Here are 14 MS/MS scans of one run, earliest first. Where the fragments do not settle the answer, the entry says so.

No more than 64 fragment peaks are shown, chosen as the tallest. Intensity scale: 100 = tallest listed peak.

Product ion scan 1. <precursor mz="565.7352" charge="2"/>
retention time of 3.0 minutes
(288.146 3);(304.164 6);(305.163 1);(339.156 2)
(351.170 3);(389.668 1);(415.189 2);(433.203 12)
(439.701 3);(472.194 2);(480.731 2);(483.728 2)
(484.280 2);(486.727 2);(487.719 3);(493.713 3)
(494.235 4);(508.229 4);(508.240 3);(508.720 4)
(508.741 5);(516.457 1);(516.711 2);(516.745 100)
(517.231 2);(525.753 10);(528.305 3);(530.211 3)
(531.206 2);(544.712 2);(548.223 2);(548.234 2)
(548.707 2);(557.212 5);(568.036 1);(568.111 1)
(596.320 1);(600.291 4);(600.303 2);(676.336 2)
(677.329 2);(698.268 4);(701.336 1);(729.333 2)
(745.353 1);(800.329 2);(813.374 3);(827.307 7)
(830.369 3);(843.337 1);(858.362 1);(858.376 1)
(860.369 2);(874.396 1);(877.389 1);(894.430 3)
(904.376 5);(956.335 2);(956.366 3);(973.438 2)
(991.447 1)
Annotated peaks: 304.164 (y2), 433.203 (y3), 548.234 (y4), 676.336 (y5), 843.337 (y6), 288.146 (b2), 698.268 (b5), 827.307 (b6), 956.366 (b7), 415.189 (y3-H2O), 530.211 (y4-H2O), 531.206 (y4-NH3), 745.353 (y6-H3PO4), 600.291 (b5-H3PO4), 729.333 (b6-H3PO4), 858.376 (b7-H3PO4), 516.745 (parent-H3PO4++)
Top candidate: RMS[Phospho]KDEER (99%)

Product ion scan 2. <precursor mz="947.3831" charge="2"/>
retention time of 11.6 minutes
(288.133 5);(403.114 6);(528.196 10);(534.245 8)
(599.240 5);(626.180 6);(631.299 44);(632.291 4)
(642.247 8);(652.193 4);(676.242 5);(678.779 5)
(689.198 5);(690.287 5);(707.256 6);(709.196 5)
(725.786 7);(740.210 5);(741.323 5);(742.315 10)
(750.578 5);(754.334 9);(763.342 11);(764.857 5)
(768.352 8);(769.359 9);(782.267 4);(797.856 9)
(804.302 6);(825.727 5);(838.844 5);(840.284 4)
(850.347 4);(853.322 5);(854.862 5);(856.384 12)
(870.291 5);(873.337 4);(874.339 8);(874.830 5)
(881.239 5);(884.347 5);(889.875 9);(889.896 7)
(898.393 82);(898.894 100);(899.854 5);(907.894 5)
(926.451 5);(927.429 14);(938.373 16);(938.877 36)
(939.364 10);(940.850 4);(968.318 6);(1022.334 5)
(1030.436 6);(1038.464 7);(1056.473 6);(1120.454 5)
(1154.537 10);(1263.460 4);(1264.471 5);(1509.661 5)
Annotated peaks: 534.245 (y5), 631.299 (y6), 768.352 (y7), 1154.537 (y11), 763.342 (y14++), 626.180 (b5), 740.210 (b6), 968.318 (b8), 1263.460 (b11), 874.339 (b16++), 1038.464 (y10-NH3), 754.334 (y14-H2O++), 797.856 (y15-H3PO4++), 854.862 (y16-H3PO4++), 528.196 (b5-H3PO4), 642.247 (b6-H3PO4), 741.323 (b7-H3PO4), 1022.334 (b9-NH3), 898.393 (parent-H3PO4++), 938.373 (parent-H2O++), 938.877 (parent-NH3++), 898.894 (parent-H3PO4++ isotope), 1264.471 (b11 isotope)
Top candidate: SNS[Phospho]QENVEASHPSQDGK (75%); S[Phospho]NSQENVEASHPSQDGK (25%)
Too few site-determining ions to place the modification firmly.

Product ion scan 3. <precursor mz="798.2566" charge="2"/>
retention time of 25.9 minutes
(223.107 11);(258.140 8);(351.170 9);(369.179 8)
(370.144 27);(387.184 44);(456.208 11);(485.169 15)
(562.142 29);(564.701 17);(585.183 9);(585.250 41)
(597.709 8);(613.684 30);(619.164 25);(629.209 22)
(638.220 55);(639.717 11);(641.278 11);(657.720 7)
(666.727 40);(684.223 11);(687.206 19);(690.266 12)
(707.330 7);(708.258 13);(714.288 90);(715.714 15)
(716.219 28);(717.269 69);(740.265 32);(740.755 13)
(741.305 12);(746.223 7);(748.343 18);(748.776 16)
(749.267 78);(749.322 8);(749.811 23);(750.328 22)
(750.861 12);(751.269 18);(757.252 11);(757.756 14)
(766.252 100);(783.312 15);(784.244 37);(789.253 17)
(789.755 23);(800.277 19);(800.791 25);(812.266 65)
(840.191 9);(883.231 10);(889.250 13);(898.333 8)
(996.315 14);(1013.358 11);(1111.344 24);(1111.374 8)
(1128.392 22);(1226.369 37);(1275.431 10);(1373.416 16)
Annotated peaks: 485.169 (y3), 996.315 (b8), 1111.344 (b9), 898.333 (b8-H3PO4), 1013.358 (b9-H3PO4), 749.267 (parent-H3PO4++), 789.253 (parent-H2O++), 789.755 (parent-NH3++)
Top candidate: S[Phospho]QEESPEEDT[Phospho]ER (30%); SQEES[Phospho]PEEDT[Phospho]ER (20%); S[Phospho]QEES[Phospho]PEEDTER (10%)
Too few site-determining ions to place the modification firmly.

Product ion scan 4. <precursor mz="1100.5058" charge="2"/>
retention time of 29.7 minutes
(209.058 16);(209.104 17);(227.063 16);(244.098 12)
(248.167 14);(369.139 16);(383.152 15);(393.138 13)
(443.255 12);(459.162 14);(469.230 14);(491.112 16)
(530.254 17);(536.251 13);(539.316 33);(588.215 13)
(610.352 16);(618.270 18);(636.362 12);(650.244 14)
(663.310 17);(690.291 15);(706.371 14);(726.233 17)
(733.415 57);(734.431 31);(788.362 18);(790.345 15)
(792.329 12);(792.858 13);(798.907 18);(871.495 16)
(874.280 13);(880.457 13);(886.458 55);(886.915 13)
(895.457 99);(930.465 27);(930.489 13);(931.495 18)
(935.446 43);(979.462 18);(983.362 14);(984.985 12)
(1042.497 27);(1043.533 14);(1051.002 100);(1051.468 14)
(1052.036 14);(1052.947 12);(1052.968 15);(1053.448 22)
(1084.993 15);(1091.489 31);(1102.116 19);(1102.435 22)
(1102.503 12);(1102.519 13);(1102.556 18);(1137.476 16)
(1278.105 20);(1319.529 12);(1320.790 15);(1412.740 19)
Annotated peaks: 539.316 (y5), 636.362 (y6), 733.415 (y7), 706.371 (y13++), 886.915 (y16++), 935.446 (y17++), 244.098 (b2), 983.362 (b9), 1102.556 (y10-H2O), 886.458 (y17-H3PO4++), 227.063 (b2-NH3), 788.362 (b8-H3PO4), 1091.489 (parent-H2O++), 459.162 (internal PPPS[Phospho])
Top candidate: DQSPPPS[Phospho]PPPSYHPPPPPTK (70%); DQSPPPSPPPS[Phospho]YHPPPPPTK (20%)
Too few site-determining ions to place the modification firmly.

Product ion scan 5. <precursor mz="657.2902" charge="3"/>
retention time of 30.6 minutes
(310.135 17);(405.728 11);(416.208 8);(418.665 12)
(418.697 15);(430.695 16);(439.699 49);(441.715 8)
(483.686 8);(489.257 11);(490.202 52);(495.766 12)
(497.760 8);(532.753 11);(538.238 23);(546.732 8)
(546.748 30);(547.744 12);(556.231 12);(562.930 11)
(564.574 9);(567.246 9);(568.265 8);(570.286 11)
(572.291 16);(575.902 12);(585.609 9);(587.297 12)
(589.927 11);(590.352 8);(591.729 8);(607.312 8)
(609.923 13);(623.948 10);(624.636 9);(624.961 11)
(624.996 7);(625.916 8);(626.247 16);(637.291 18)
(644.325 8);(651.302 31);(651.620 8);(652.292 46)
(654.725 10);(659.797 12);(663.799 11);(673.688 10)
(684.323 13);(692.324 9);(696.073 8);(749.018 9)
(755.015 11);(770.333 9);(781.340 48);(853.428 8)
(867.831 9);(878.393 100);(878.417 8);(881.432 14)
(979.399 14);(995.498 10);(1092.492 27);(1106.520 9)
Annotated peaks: 781.340 (y6), 878.393 (y7), 439.699 (y7++), 1106.520 (y9), 489.257 (b4), 979.399 (b8), 490.202 (b8++), 1092.492 (b9), 546.748 (b9++), 659.797 (b11++), 430.695 (y7-H2O++), 692.324 (y12-H3PO4++), 572.291 (b5-H3PO4), 881.432 (b8-H3PO4), 497.760 (b9-H3PO4++), 624.636 (parent-H3PO4+++), 651.302 (parent-H2O+++), 651.620 (parent-NH3+++)
Top candidate: THLHT[Phospho]PPDLPEGYEQR (90%)

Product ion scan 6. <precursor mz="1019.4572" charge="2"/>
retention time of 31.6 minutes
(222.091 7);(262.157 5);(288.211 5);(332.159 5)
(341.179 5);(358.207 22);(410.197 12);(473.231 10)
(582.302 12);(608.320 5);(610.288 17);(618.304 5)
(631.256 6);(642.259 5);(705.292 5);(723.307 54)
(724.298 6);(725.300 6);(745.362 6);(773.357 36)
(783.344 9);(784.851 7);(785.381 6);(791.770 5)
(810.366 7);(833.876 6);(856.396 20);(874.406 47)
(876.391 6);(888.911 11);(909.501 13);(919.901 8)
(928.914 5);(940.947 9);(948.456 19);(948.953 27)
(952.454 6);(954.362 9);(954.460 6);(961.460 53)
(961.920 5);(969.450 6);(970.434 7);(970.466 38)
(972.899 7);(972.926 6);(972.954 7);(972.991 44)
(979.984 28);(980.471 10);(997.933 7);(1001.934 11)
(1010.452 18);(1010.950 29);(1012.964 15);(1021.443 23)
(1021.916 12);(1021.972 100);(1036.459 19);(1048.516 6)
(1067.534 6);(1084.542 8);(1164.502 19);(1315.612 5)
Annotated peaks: 358.207 (y3), 723.307 (y6), 954.362 (y8), 1164.502 (y10), 783.344 (y13++), 833.876 (y14++), 473.231 (b5), 610.288 (b6), 773.357 (b7), 874.406 (b8), 1084.542 (b10), 1315.612 (b12), 341.179 (y3-NH3), 705.292 (y6-H2O), 856.396 (b8-H2O), 1067.534 (b10-NH3), 582.302 (a6), 745.362 (a7), 970.466 (parent-H3PO4++), 1010.452 (parent-H2O++), 1010.950 (parent-NH3++)
Top candidate: LSGNTHYTPLC[Carbamidomethyl]APTS[Phospho]PNK (85%)

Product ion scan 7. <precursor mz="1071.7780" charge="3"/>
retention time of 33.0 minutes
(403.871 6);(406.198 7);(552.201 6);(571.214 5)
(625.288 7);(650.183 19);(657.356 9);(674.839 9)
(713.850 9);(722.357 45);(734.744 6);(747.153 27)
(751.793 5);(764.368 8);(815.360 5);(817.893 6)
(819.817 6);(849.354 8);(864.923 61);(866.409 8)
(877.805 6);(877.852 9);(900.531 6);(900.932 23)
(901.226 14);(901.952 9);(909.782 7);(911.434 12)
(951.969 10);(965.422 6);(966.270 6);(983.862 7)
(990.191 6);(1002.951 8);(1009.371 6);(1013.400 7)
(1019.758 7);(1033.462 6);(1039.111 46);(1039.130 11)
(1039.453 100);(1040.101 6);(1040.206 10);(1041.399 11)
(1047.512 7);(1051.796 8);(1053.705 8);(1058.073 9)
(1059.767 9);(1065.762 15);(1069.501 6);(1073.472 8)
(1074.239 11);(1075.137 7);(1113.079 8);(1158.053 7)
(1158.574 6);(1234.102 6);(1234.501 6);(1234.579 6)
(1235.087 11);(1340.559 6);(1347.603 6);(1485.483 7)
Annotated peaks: 722.357 (y14++), 864.923 (y17++), 747.153 (b6), 901.226 (b8), 1485.483 (b15), 983.862 (b20++), 713.850 (y14-NH3++), 764.368 (y15-NH3++), 1065.762 (parent-H2O+++)
Top candidate: S[Phospho]HMSGS[Phospho]PGPGGSNTAPSTPVIGGSDKPGMEEK (30%); S[Phospho]HMS[Phospho]GSPGPGGSNTAPSTPVIGGSDKPGMEEK (15%); SHMS[Phospho]GS[Phospho]PGPGGSNTAPSTPVIGGSDKPGMEEK (10%)
Too few site-determining ions to place the modification firmly.

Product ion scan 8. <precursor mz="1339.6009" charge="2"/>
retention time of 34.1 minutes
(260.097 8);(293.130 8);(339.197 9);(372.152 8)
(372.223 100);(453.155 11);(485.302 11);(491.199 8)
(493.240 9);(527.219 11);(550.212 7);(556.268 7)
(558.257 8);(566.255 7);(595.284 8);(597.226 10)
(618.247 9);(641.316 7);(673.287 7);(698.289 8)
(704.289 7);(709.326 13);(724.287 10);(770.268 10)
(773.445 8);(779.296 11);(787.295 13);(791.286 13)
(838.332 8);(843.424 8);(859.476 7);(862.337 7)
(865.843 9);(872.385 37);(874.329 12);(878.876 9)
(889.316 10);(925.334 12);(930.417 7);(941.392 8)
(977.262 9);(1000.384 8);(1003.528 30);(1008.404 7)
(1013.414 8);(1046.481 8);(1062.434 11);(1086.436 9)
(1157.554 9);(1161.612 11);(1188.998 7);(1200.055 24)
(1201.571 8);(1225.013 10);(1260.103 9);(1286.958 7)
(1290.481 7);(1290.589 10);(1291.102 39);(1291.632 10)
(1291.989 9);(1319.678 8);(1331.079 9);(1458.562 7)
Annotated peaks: 372.223 (y3), 485.302 (y4), 859.476 (y8), 1003.528 (y10), 1161.612 (y12), 1319.678 (y14), 595.284 (b7-H3PO4), 709.326 (b8-H3PO4), 872.385 (b9-H3PO4), 1290.589 (parent-H3PO4++), 1331.079 (parent-NH3++), 339.197 (internal IPQ), 527.219 (internal PGNSGN)
Top candidate: LS[Phospho]PGNSGNYSSGASSASASGSSVTIPQK (20%); LSPGNSGNYSSGAS[Phospho]SASASGSSVTIPQK (20%); LSPGNSGNYSS[Phospho]GASSASASGSSVTIPQK (15%); LSPGNSGNYS[Phospho]SGASSASASGSSVTIPQK (15%)
Too few site-determining ions to place the modification firmly.

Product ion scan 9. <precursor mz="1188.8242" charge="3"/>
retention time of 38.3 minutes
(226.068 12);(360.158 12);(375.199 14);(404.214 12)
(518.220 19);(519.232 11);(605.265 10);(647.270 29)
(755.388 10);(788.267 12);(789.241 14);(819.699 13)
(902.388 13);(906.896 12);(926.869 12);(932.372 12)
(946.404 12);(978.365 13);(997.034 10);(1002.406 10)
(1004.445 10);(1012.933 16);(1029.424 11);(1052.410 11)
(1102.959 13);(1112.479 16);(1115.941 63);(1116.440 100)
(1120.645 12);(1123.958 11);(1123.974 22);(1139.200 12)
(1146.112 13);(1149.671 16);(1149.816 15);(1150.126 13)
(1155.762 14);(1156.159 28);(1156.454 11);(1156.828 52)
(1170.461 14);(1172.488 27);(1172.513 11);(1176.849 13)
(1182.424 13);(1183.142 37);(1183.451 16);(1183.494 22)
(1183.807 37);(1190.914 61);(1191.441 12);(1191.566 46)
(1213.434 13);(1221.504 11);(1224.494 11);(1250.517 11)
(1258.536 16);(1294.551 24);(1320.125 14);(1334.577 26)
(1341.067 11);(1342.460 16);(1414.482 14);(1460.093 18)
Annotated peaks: 1258.536 (y12), 926.869 (y17++), 1115.941 (y21++), 1172.488 (y22++), 1250.517 (y24++), 518.220 (b5), 647.270 (b6), 978.365 (b9), 1221.504 (b12), 1334.577 (b13), 946.404 (y18-H3PO4++), 1012.933 (b20-H3PO4++), 1156.159 (parent-H3PO4+++), 1183.142 (parent-NH3+++), 360.158 (internal LMD), 1116.440 (y21++ isotope)
Top candidate: SALMDESEDSGVIPGSHS[Phospho]ENALHASEEEEGEGGK (75%); SALMDESEDSGVIPGSHSENALHAS[Phospho]EEEEGEGGK (10%)
Too few site-determining ions to place the modification firmly.

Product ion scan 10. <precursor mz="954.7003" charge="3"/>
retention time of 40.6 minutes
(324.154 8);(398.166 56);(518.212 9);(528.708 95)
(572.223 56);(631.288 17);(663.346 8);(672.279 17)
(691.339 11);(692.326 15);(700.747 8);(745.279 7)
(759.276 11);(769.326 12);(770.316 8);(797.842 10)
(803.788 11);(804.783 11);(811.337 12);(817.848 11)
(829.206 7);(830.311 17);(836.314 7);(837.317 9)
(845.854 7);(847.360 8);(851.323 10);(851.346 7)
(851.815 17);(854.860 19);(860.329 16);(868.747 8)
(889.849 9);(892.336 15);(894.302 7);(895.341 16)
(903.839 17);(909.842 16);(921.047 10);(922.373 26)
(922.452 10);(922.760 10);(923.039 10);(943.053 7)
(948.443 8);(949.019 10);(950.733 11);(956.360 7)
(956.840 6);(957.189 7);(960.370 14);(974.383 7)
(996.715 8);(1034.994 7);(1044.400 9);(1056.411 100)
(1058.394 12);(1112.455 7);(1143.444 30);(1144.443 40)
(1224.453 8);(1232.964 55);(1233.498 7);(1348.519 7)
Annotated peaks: 759.276 (y5), 830.311 (y6), 1056.411 (y8), 528.708 (y8++), 1143.444 (y9), 572.223 (y9++), 672.279 (y11++), 909.842 (y15++), 974.383 (y16++), 1232.964 (y21++), 398.166 (b4), 691.339 (b7), 1044.400 (b10), 1224.453 (y21-NH3++), 663.346 (a7), 949.019 (parent-NH3+++), 324.154 (internal PEP), 1144.443 (y9 isotope)
Top candidate: GNPEPPVS[Phospho]GEMDDNSLSPEAC[Carbamidomethyl]YEC[Carbamidomethyl]K (85%)

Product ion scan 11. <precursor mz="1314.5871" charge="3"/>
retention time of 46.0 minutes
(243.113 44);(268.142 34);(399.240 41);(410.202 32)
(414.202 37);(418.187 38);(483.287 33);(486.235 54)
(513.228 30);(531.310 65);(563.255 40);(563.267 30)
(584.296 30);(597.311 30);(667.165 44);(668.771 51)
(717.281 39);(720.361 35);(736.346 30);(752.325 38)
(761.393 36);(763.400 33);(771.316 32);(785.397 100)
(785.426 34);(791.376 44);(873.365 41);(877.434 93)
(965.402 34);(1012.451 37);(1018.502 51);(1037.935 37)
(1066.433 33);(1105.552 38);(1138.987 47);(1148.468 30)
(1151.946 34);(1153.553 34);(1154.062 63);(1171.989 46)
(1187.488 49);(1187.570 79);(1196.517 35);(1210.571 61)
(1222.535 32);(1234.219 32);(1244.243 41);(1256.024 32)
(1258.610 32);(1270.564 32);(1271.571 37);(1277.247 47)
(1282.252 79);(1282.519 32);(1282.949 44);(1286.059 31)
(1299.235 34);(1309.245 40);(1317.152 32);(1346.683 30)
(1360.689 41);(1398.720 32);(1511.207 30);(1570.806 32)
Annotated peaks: 563.267 (y5), 791.376 (y7), 1187.570 (y11), 1258.610 (y12), 785.397 (y15++), 1018.502 (y20++), 1210.571 (y24++), 243.113 (b2), 410.202 (b4-NH3)
Top candidate: NQALNS[Phospho]TNGELNADDPTAGHSNAPITAPAEVEVADETK (40%); NQALNST[Phospho]NGELNADDPTAGHSNAPITAPAEVEVADETK (15%)
Too few site-determining ions to place the modification firmly.

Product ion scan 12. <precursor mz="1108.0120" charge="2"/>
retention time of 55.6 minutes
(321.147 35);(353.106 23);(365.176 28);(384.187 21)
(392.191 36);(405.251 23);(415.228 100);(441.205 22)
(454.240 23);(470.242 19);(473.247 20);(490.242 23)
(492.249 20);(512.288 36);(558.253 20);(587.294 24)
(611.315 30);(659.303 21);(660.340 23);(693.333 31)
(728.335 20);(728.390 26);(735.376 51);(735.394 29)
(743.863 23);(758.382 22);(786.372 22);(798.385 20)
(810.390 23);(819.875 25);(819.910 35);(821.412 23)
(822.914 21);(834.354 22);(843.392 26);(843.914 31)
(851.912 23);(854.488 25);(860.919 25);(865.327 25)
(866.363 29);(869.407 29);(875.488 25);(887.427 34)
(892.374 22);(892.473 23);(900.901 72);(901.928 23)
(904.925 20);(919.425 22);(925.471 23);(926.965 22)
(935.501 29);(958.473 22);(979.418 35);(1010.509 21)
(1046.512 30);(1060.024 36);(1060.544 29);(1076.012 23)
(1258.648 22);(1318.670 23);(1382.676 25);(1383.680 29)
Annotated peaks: 1382.676 (y12), 900.901 (y16++), 415.228 (b4), 512.288 (b5), 1318.670 (y12-CH4SO), 851.912 (y16-H3PO4++), 892.374 (y16-NH3++), 887.427 (y17-H3PO4++), 735.376 (b8-H3PO4), 1076.012 (parent-CH4SO++), 405.251 (internal PPPL), 470.242 (internal PFAPG), 1383.680 (y12 isotope)
Top candidate: VPFAPGPS[Phospho]PPPLLGNM[Oxidation]DQER (60%)

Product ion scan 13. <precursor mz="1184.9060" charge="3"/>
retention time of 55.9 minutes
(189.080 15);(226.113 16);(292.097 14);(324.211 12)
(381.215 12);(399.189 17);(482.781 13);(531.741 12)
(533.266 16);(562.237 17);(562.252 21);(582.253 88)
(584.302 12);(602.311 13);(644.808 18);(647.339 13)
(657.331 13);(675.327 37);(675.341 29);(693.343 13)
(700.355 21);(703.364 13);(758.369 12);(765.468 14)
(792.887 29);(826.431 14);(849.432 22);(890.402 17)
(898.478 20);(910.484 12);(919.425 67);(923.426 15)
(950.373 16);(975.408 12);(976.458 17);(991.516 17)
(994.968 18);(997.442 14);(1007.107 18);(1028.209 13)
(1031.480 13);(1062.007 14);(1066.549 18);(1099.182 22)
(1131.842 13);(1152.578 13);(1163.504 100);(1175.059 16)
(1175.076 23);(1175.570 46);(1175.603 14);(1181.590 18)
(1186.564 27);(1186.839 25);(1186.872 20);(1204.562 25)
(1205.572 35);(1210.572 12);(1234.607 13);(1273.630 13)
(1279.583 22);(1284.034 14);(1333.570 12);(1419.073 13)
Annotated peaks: 1163.504 (y10), 582.253 (y10++), 919.425 (y16++), 1175.076 (y21++), 1210.572 (y22++), 1099.182 (y31+++), 602.311 (b7), 703.364 (b8), 1204.562 (b13), 533.266 (y10-H3PO4++), 584.302 (b7-H2O), 1186.564 (b13-H2O), 675.327 (internal PSVDYI), 1175.570 (y21++ isotope), 1205.572 (b13 isotope)
Top candidate: SLGGSSLTETEAAPSLTLPSVDYIPQDS[Phospho]PTPSVR (35%); SLGGSSLTETEAAPSLTLPSVDYIPQDSPT[Phospho]PSVR (15%); SLGGSSLTETEAAPSLTLPSVDYIPQDSPTPS[Phospho]VR (5%)
Too few site-determining ions to place the modification firmly.

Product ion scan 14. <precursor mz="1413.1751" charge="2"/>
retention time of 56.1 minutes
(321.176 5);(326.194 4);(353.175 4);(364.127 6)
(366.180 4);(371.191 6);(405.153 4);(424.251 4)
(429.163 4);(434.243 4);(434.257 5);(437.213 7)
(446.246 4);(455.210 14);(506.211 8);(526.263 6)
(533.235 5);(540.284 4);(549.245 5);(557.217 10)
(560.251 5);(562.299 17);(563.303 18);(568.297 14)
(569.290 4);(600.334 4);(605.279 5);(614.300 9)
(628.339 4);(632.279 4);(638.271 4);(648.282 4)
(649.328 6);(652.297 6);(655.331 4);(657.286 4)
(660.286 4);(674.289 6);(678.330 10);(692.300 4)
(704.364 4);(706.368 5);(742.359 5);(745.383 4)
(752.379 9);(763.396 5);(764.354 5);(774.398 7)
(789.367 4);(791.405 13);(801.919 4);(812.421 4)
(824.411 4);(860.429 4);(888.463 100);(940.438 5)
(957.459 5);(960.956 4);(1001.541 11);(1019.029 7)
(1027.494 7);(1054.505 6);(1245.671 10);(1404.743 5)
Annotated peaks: 321.176 (y3), 434.257 (y4), 563.303 (y5), 678.330 (y6), 791.405 (y7), 888.463 (y8), 1001.541 (y9), 1245.671 (y11), 742.359 (y13++), 605.279 (b6), 692.300 (b7), 789.367 (b8), 774.398 (y7-NH3), 960.956 (y18-NH3++), 371.191 (b4-H2O), 674.289 (b7-H2O), 957.459 (b10-H2O), 1054.505 (b11-H2O), 455.210 (internal PLDE), 568.297 (internal PLDEL), 655.331 (internal PLDELS)
Top candidate: VSTTTDSPVSPAQAAS[Phospho]PFIPLDELSSK (70%); VSTTTDSPVS[Phospho]PAQAASPFIPLDELSSK (20%)
Too few site-determining ions to place the modification firmly.

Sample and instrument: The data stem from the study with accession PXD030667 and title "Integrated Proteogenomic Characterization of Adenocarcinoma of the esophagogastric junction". Material from Homo sapiens was analysed. Digested with trypsin. Analysis was carried out on autoflex.